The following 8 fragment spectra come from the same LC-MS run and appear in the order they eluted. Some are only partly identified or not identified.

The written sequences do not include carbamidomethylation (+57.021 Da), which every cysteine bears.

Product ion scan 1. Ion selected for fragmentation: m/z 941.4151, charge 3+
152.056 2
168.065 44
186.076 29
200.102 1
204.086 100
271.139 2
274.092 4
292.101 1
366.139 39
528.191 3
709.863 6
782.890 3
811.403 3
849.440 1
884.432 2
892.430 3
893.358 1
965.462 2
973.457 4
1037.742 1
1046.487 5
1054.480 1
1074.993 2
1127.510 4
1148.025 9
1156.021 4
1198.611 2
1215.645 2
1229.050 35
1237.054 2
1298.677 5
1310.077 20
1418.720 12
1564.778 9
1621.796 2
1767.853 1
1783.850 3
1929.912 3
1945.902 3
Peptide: not identified
Neutral mass: 2821.223 Da

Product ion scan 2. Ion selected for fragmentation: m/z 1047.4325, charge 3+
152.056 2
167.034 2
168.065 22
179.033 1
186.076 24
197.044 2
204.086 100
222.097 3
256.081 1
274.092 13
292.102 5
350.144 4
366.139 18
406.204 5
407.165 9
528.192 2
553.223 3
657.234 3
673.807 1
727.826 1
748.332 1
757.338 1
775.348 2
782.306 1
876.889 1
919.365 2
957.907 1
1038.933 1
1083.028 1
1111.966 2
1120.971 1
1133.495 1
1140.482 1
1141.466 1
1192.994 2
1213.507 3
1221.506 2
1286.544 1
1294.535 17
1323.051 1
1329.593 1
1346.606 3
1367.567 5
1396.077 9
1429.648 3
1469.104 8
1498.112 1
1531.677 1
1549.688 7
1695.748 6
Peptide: NVTLHCTDGSSR, glycosylated (about 1794 Da of glycan, composition uncertain) 90%
Neutral mass: 3139.276 Da
Peak assignments:
  168.07 ox HexNAc-2H2O
  186.08 ox HexNAc-H2O
  204.09 ox HexNAc
  366.14 ox HexHexNAc
  406.20 y4
  528.19 ox Hex2HexNAc
  673.81 Y0++
  775.35 Y1++
  782.31 y7
  876.89 Y2++
  919.37 y8
  957.91 Y3++
  1038.93 Y4++
  1133.50 y10
  1346.61 Y0
  1549.69 Y1
  1695.75 Y1+Fuc

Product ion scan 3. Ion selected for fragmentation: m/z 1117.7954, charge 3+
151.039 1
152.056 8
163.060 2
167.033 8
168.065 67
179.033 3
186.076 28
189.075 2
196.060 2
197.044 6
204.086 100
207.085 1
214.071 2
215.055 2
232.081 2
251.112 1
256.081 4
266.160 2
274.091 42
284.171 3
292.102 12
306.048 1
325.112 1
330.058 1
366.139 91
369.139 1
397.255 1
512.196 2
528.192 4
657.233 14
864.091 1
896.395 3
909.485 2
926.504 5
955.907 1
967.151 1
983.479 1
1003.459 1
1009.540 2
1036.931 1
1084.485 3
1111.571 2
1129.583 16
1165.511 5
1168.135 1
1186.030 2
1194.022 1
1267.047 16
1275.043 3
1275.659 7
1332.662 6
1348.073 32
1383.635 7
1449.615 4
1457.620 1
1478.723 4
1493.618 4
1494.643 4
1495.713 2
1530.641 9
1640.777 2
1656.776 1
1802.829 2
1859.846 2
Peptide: N[+2424.8671]QSSLLHK 90%
Mods: an N-glycan of composition HexNAc5Hex6Fuc1NeuAc1 on N1
Precursor error: -0.3 ppm
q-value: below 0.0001
Neutral mass: 3350.364 Da
Stretches of unproven order: N1-L5, H7-K8
Peak assignments:
  168.07 ox HexNAc-2H2O
  186.08 ox HexNAc-H2O
  204.09 ox HexNAc
  266.16 y2-H2O
  274.09 ox NeuAc-H2O
  284.17 y2
  292.10 ox NeuAc
  366.14 ox HexHexNAc
  397.26 y3
  512.20 ox HexHexNAcFuc
  528.19 ox Hex2HexNAc
  657.23 ox HexHexNAcNeuAc
  926.50 Y0
  1129.58 Y1
  1275.66 Y1+Fuc
  1332.66 Y2
  1478.72 Y2+Fuc
  1656.78 Y4

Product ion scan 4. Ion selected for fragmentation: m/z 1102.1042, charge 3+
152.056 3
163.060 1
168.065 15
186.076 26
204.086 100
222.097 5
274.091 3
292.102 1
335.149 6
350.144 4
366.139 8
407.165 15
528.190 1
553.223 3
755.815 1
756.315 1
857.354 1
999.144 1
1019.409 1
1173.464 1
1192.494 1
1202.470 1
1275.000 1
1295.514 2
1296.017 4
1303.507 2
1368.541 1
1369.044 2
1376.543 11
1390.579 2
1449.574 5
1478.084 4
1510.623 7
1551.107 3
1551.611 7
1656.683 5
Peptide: unassigned
Neutral mass: 3303.291 Da

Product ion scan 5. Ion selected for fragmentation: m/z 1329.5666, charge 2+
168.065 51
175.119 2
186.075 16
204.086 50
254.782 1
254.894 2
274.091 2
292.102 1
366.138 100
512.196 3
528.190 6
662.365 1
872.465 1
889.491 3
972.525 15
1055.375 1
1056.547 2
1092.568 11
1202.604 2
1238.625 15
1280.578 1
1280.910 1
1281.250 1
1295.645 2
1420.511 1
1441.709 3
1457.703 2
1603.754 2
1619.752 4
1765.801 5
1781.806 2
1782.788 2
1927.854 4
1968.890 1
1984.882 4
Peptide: NISVMLGR with an N-glycan of about 1769 Da, composition not settled 90%
Neutral mass: 2657.119 Da
Peak assignments:
  168.07 ox HexNAc-2H2O
  175.12 y1
  186.08 ox HexNAc-H2O
  204.09 ox HexNAc
  366.14 ox HexHexNAc
  512.20 ox HexHexNAcFuc
  528.19 ox Hex2HexNAc
  662.37 y6
  889.49 Y0
  1092.57 Y1
  1238.63 Y1+Fuc
  1295.65 Y2
  1441.71 Y2+Fuc
  1457.70 Y3
  1619.75 Y4
  1781.81 Y5

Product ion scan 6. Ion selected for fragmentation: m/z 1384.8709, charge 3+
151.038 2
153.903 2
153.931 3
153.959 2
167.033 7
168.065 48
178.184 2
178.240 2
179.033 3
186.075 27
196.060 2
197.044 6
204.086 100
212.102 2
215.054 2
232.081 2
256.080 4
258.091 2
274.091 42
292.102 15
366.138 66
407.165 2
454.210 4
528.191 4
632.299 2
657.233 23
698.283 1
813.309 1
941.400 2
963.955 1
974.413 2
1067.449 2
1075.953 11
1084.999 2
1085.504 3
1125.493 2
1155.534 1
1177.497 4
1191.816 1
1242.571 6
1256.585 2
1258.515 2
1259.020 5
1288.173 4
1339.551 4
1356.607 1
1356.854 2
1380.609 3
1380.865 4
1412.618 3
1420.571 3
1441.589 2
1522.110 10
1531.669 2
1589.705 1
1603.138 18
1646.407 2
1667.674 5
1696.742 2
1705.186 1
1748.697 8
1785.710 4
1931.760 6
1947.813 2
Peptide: CGNCSLTTLKDEDFCK plus an N-glycan near 2205 Da; its composition is open 90%
Neutral mass: 4151.591 Da
Peak assignments:
  168.07 ox HexNAc-2H2O
  186.08 ox HexNAc-H2O
  204.09 ox HexNAc
  274.09 ox NeuAc-H2O
  292.10 ox NeuAc
  366.14 ox HexHexNAc
  454.21 y3
  528.19 ox Hex2HexNAc
  657.23 ox HexHexNAcNeuAc
  698.28 y5
  813.31 y6
  941.40 y7
  974.41 Y0++
  1075.95 Y1++
  1155.53 y9
  1177.50 Y2++
  1256.59 y10
  1258.52 Y3++
  1259.02 Y3++ M+1
  1339.55 Y4++
  1420.57 Y5++
  1947.81 Y0

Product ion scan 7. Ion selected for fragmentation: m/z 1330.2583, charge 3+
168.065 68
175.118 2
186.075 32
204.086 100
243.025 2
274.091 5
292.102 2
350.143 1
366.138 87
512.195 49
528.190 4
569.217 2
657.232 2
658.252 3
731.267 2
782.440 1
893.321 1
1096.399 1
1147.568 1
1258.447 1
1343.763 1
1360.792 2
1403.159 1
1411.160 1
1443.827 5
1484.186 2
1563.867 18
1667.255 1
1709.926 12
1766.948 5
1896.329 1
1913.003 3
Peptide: not identified
Neutral mass: 3987.753 Da

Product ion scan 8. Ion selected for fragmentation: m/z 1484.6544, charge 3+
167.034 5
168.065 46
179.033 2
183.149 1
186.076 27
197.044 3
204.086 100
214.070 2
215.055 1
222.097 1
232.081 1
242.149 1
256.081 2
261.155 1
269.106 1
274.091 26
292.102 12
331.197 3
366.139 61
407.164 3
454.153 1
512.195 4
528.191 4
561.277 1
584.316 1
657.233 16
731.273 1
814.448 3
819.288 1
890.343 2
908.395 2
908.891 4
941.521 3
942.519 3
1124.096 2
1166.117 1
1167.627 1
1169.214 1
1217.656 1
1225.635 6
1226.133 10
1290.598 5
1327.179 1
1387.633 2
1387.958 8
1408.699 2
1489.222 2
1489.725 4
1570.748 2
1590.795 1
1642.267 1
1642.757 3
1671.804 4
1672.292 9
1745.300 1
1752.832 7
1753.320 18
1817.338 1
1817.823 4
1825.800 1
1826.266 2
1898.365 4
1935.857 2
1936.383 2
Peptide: LQAPLNYTEFQKPICLPSK, glycosylated (about 2205 Da of glycan, composition uncertain) 90%
Neutral mass: 4450.941 Da
Peak assignments:
  168.07 ox HexNAc-2H2O
  186.08 ox HexNAc-H2O
  204.09 ox HexNAc
  242.15 b2
  274.09 ox NeuAc-H2O
  292.10 ox NeuAc
  331.20 y3
  366.14 ox HexHexNAc
  528.19 ox Hex2HexNAc
  657.23 ox HexHexNAcNeuAc
  814.45 y7
  1124.10 Y0++
  1217.66 y10
  1225.64 Y1++
  1226.13 Y1++ M+1
  1327.18 Y2++
  1489.22 Y4++
  1489.73 Y4++ M+1

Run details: Proteins were subjected to digestion with trypsin. Fragmentation = HCD.